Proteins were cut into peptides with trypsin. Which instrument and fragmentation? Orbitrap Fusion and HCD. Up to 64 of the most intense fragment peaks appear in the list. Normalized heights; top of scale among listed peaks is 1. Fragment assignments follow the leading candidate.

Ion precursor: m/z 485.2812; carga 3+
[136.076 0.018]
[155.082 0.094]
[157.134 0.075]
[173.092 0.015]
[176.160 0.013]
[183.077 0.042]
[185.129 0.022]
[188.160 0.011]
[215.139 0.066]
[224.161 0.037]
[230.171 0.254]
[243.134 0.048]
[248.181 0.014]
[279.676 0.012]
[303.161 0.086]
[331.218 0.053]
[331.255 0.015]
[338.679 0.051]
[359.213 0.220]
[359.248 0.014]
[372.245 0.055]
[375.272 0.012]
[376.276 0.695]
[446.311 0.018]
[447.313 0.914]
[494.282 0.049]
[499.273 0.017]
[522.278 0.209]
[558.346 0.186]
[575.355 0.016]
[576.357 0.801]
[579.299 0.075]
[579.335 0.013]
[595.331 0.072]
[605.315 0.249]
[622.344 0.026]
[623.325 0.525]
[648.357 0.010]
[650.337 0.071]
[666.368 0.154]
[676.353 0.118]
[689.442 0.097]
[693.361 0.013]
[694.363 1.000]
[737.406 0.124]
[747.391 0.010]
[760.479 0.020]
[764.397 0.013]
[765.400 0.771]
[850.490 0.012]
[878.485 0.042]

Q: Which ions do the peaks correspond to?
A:
- y1, 376.276
- y2, 447.313
- y2++, 224.161
- y3, 576.357
- y4, 689.442
- y5, 760.479
- b1, 359.213
- b2, 522.278
- b3, 623.325
- b4, 694.363
- b5, 765.400
- b6, 878.485
- y1-NH3, 359.248
- y3-H2O, 558.346
- y3-H2O++, 279.676
- b3-H2O, 605.315
- b4-H2O, 676.353
- b5-H2O, 747.391
- a1, 331.218
- a2, 494.282
- a3, 595.331
- a4, 666.368
- a5, 737.406
- a6, 850.490
- internal TA-H2O, 155.082
- internal AI-CO, 157.134
- internal TA, 173.092
- internal AI, 185.129
- internal IE-CO, 215.139
- internal IE, 243.134
- imm(Y), 136.076
- cleaved tag, 230.171

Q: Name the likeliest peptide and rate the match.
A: [+229.1629]-EYTAAIEAK[+229.1629]
Chance of being right: 99%

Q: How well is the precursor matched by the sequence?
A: The calculated m/z equals 485.2816; accordingly, the error equals -0.8 ppm.